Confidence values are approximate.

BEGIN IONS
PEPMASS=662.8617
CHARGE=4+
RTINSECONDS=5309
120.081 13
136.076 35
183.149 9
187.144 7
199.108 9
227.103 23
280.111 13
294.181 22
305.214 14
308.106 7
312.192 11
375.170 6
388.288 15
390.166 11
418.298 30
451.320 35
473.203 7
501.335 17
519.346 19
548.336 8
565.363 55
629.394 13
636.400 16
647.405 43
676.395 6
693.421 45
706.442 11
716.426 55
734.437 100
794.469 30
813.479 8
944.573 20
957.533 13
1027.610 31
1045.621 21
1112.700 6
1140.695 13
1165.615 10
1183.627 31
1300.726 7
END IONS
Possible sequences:
* (+304.21)-ITQSPLTIC(+57.02)FPEYTGANK(+304.21), 99%
Chemical formula: C107[13C]14H192N24[15N]4O35S; Calculated monoisotopic mass: 2647.4177 Da; Intensity explained: 95%; Backbone bonds with an ion: 13 of 17; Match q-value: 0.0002; Neutral mass: 2647.418 Da
Interpreted peaks:
* 120.08 = imm(F)
* 136.08 = imm(Y)
* 199.11 = int. PE-CO
* 227.10 = int. PE
* 280.11 = int. C(+57.02)F-CO
* 294.18 = int. PLT-H2O
* 305.21 = intact tag
* 308.11 = int. C(+57.02)F
* 312.19 = int. PLT
* 375.17 = int. TIC(+57.02)
* 390.17 = int. PEY
* 418.30 = b1
* 451.32 = y1
* 501.34 = b2-H2O
* 519.35 = b2
* 548.34 = y2-NH3
* 565.36 = y2
* 629.39 = b3-H2O
* 636.40 = y3
* 647.41 = b3
* 676.40 = y4-NH3
* 693.42 = y4
* 706.44 = a4
* 716.43 = b4-H2O
* 734.44 = b4
* 794.47 = y5
* 813.48 = b5-H2O
* 944.57 = b6
* 957.53 = y6
* 1027.61 = b7-H2O
* 1045.62 = b7
* 1140.70 = b8-H2O
* 1165.62 = y8-H2O
* 1183.63 = y8
* 1300.73 = b9-H2O

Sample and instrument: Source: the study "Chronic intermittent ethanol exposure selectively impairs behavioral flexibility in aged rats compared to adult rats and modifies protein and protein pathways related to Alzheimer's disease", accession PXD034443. Organism(s): Rattus norvegicus. Conditions of this sample: material: hippocampus; time: aged (70 weeks old at start); tmt mix: ethanol gavage and water gavage rats; fraction: 14. Cleavage enzyme: trypsin. Measurements were performed with Q Exactive HF as the instrument.